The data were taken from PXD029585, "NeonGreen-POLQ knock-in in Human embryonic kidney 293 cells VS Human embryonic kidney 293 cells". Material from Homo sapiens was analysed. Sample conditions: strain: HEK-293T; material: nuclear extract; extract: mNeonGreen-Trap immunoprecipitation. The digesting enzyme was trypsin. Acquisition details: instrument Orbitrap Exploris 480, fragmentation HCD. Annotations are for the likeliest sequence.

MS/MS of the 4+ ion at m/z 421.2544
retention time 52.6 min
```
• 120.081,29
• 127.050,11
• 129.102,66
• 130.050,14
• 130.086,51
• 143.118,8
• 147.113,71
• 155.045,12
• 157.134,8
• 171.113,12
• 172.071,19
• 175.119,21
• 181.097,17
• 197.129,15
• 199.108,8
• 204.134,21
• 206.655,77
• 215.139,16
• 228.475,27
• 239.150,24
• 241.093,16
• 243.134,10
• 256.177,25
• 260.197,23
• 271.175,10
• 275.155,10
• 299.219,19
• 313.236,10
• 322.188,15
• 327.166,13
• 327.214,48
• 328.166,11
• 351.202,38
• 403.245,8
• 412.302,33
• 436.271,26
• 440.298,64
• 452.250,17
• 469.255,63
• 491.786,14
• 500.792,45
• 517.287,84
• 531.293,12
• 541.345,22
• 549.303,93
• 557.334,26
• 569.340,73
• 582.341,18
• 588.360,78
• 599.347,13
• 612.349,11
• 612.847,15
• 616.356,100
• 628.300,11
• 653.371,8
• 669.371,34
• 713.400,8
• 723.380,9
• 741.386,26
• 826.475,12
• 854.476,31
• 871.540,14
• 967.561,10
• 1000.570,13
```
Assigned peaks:
- 147.113: y1
- 260.197: y2
- 871.540: y7
- 436.271: y7++
- 1000.570: y8
- 500.792: y8++
- 557.334: y9++
- 256.177: b2
- 327.214: b3
- 440.298: b4
- 569.340: b5
- 129.102: y1-H2O
- 130.086: y1-NH3
- 491.786: y8-H2O++
- 612.847: y10-H2O++
- 239.150: b2-NH3
- 120.081: b2-NH3++
- 299.219: a3
- 412.302: a4
- 541.345: a5
Candidate: VRALELENDRLLLK
Estimated probability: 0.99
Modifications: none | Error: -0.1 ppm | Explained intensity: 40% | Bond coverage: 8 of 13 | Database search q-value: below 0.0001 | Source protein: Lamin-B2 (LMNB2, Q03252) | Position in protein: 64-77 | Precursor neutral mass: 1680.988 Da | Residues the ladder does not order: V1-R2, N8-L12
Apparently also in the isolation window: RFVNVVPTFGK, 3+, precursor 421.91. Ions: y2 204.134, y3 351.202, b3 403.245, y4 452.250, b4 517.287, y5 549.303, b5 616.356